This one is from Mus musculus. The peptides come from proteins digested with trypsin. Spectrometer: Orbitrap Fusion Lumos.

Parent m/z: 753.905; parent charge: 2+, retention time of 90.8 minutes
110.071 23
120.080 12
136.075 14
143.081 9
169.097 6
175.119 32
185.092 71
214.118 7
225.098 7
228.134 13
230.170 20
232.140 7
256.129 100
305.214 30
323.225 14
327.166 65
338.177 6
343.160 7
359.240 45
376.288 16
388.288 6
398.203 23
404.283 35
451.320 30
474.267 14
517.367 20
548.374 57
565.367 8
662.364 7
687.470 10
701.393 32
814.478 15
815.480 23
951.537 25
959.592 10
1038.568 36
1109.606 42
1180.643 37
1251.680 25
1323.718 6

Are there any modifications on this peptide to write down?
Yes, specifically acetylation on the N-terminus.

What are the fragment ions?
y1+ (175.119); y3+ (359.240); y4+ (474.267); y6+ (701.393); y7+ (814.478); y8+ (951.537); y9+ (1038.568); y10+ (1109.606); y11+ (1180.643); y12+ (1251.680); b2+ (185.092); b3+ (256.129); b4+ (327.166); b5+ (398.203); a3+ (228.134); AA internal (143.081); AAA internal (214.118); SH internal (225.098); NLD internal (343.160); immonium H (110.071)

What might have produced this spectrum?
(+42.01)-AAAAAASHLNLDALR [0.99]